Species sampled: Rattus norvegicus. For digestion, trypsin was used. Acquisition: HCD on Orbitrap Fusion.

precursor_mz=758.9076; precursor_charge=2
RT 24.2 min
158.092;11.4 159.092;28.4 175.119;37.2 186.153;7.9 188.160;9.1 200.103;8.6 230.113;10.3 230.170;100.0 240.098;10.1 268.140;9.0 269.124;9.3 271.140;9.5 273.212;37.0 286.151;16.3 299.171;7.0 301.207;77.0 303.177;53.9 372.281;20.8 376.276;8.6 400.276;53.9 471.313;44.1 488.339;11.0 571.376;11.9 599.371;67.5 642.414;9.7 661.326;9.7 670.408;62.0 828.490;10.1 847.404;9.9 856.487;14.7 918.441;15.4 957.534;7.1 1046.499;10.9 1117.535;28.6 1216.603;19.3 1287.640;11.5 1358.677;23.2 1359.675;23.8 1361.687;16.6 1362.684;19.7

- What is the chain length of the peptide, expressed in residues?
  It contains 11 residues.

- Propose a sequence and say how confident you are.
  [+229.1629]-AVAQAWTQEQR (prob. 0.99)

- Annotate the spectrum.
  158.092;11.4[y1-NH3] 159.092;28.4[immonium W] 175.119;37.2[y1] 186.153;7.9[none] 188.160;9.1[none] 200.103;8.6[int(AQ)] 230.113;10.3[int(TQ)] 230.170;100.0[cleaved tag] 240.098;10.1[none] 268.140;9.0[none] 269.124;9.3[none] 271.140;9.5[int(AQA)] 273.212;37.0[a1] 286.151;16.3[y2-NH3] 299.171;7.0[int(VAQ)] 301.207;77.0[b1] 303.177;53.9[y2] 372.281;20.8[a2] 376.276;8.6[none] 400.276;53.9[b2] 471.313;44.1[b3] 488.339;11.0[none] 571.376;11.9[a4] 599.371;67.5[b4] 642.414;9.7[a5] 661.326;9.7[y5] 670.408;62.0[b5] 828.490;10.1[a6] 847.404;9.9[y6] 856.487;14.7[b6] 918.441;15.4[y7] 957.534;7.1[b7] 1046.499;10.9[y8] 1117.535;28.6[y9] 1216.603;19.3[y10] 1287.640;11.5[none] 1358.677;23.2[none] 1359.675;23.8[none] 1361.687;16.6[none] 1362.684;19.7[none]